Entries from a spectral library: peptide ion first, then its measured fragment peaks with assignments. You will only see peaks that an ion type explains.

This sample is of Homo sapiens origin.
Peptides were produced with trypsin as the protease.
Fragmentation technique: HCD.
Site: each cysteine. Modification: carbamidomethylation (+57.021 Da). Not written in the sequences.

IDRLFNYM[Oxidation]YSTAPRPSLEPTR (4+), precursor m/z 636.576
737.889   100 (y13^2+)
656.357   66 (y12^2+)
612.841   41 (y11^2+)
620.827   40 (precursor-CH4SO^4+ isotope)
136.076   32 (immonium Y)
759.418   29 (b6)
922.482   20 (b7)
620.577   19 (precursor-CH4SO^4+)
526.803   15 (y9^2+)
562.319   13 (y10^2+)
779.407   12 (y14-CH4SO^2+)
373.221   12 (y3)
811.408   12 (y14^2+)
1069.520   9 (b8)
799.433   8 (y7)
894.487   8 (a7)
175.120   7 (y1)
729.384   7 (y13-H2O^2+ isotope)
120.081   6 (immonium F)
645.376   6 (b5)
728.885   6 (y13-H2O^2+)
811.078   5 (y20^3+ isotope)
461.743   5 (b7^2+)
647.346   5 (y12-H2O^2+)
535.265   4 (b8^2+)
518.285   4 (y9-NH3^2+)
311.107   4 (int. YM[Oxidation])
453.231   4 (b7-NH3^2+)
1035.561   4 (y9-NH3)
385.221   4 (b3)
356.194   3 (y3-NH3)
1005.525   3 (b8-CH4SO)
810.737   3 (y20^3+)
905.451   3 (b7-NH3)
Match probability: 99%

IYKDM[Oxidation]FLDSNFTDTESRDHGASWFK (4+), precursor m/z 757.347
129.102   100 (y1-H2O)
818.871   63 (y14^2+)
136.076   60 (immonium Y)
120.081   56 (immonium F)
768.348   45 (y13^2+)
159.092   43 (immonium W)
249.160   30 (a2)
710.834   27 (y12^2+)
892.405   25 (y15^2+)
1050.461   22 (y18^2+)
814.379   17 (b6)
949.427   17 (y16^2+)
992.942   14 (y17^2+)
147.112   14 (y1)
294.182   14 (y2)
1041.950   13 (y18-NH3^2+)
832.413   12 (y7)
202.082   12 (int. SN)
1086.506   12 (y9-NH3)
277.154   10 (b2)
595.790   10 (y10^2+)
695.357   9 (y6)
917.406   8 (y23^3+)
809.871   8 (y14-H2O^2+)
Match probability: 99%

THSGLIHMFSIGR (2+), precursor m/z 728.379
1217.646   100 (y11)
239.114   97 (b2)
847.422   67 (y7)
1130.612   43 (y10)
960.508   42 (y8)
710.363   39 (y6)
609.329   31 (b6)
496.252   26 (b5)
110.071   22 (immonium H)
326.146   20 (b3)
579.323   20 (y5)
677.854   14 (y12^2+)
719.371   14 (precursor-H2O^2+)
468.256   12 (a5)
432.257   12 (y4)
211.119   10 (a2)
1200.632   10 (y11-H2O isotope)
1199.635   10 (y11-H2O)
1073.589   10 (y9)
308.135   10 (b3-H2O)
424.215   9 (y7^2+)
221.103   9 (b2-H2O)
232.141   9 (y2)
383.167   8 (b4)
591.320   8 (b6-H2O)
478.239   8 (b5-H2O)
225.098   8 (int. HS)
668.849   7 (y12-H2O^2+)
175.119   6 (y1)
746.388   6 (b7)
269.105   6 (int. HM)
258.145   6 (int. SGL)
395.203   5 (int. HSGL)
581.339   5 (a6)
365.156   4 (b4-H2O)
345.222   4 (y3)
830.397   4 (y7-NH3)
158.092   4 (y1-NH3)
600.324   4 (y11-H2O^2+)
565.807   4 (y10^2+)
282.119   2 (int. HSG)
Match probability: 99%

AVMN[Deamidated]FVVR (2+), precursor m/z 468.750
143.118   100 (a2)
520.325   98 (y4)
635.353   80 (y5)
766.393   66 (y6)
171.113   33 (b2)
175.119   28 (y1)
373.256   15 (y3)
120.081   12 (immonium F)
618.325   11 (y5-NH3)
257.161   9 (y2-NH3)
274.188   7 (y2)
362.172   6 (int. N[Deamidated]FV)
394.142   5 (int. MN[Deamidated]F)
749.362   4 (y6-NH3)
158.092   4 (y1-NH3)
235.109   4 (int. N[Deamidated]F-CO)
247.075   4 (int. MN[Deamidated])
247.145   3 (int. FV)
263.103   3 (int. N[Deamidated]F)
503.299   3 (y4-NH3)
356.230   3 (y3-NH3)
171.149   3 (int. VV-CO)
199.145   3 (int. VV)
493.212   1 (int. VMN[Deamidated]F)
Match probability: 90%